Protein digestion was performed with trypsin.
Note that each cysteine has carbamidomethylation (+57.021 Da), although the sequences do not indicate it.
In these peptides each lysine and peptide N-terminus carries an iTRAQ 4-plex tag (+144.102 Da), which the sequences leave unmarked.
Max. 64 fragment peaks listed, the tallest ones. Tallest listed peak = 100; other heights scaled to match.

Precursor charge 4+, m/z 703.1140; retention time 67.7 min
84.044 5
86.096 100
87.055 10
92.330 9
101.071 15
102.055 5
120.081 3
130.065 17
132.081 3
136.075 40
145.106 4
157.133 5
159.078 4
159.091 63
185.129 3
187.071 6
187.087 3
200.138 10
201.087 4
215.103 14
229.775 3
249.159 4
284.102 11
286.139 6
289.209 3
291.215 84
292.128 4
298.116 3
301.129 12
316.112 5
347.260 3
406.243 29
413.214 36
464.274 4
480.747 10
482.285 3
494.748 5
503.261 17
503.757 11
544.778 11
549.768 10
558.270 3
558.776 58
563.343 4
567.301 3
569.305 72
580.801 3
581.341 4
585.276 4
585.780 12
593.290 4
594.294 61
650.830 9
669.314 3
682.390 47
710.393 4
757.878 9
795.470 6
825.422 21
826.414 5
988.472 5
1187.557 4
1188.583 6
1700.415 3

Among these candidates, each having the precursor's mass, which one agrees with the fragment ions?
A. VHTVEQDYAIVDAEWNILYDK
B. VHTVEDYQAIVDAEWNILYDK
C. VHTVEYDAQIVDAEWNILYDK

Best fit: B

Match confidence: 99%
Fragment annotation: 84.044 imm(E-H2O), 86.096 imm(L/I), 87.055 imm(N), 101.071 imm(Q), 102.055 imm(E), 136.075 imm(Y), 157.133 int. AI-CO, 159.078 int. DA-CO, 159.091 imm(W), 185.129 int. AI, 187.071 int. DA, 201.087 int. AE, 215.103 int. VD, 286.139 int. VDA, 291.215 y1, 292.128 int. YQ, 301.129 int. WN, 316.112 int. DAE, 406.243 y2, 413.214 b6^2, 464.274 b3-H2O, 482.285 b3, 494.748 b7^2, 549.768 b8-H2O^2, 558.776 b8^2, 563.343 b4-H2O, 569.305 y3, 585.780 b9-NH3^2, 594.294 b9^2, 650.830 b10^2, 682.390 y4, 710.393 b5, 757.878 b12^2, 795.470 y5, 825.422 b6, 988.472 b7